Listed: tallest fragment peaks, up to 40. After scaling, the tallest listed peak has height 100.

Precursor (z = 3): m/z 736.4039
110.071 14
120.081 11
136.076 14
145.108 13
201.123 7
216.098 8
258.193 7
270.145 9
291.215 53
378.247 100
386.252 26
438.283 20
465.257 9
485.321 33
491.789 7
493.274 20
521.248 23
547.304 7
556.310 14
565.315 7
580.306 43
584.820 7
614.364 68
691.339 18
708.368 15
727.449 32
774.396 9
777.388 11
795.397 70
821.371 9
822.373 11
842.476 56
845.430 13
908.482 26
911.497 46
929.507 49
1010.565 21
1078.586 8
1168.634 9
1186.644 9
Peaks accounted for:
  291.215 y1
  378.247 y2
  493.274 y3
  580.306 y4
  708.368 y5
  795.397 y6
  908.482 y7
  1078.586 y9
  258.193 b1
  386.252 b2
  485.321 b3
  614.364 b4
  727.449 b5
  842.476 b6
  929.507 b7
  1186.644 b10
  691.339 y5-17
  777.388 y6-18
  1010.565 b8-18
  1168.634 b10-18
  201.123 int(VT)
  216.098 int(SQ)
  145.108 tag ion
Possible peptides: {"[iTRAQ4plex]-LQVELDSVTGLLSQSDSK[iTRAQ4plex]": "99%"}
Modifications: an iTRAQ 4-plex tag on the N-terminus and an iTRAQ 4-plex tag on K18
Theoretical neutral mass: 2206.1936 Da
Explained intensity: 75%
Bond coverage: 16 of 17
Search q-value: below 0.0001
Species: Mus musculus

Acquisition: The origin of the sample is Mus musculus. The sample: material: sperm; itraq mix: Cmtm4 knockout and wild type. The proteins underwent trypsin digestion. Instrument = Q Exactive.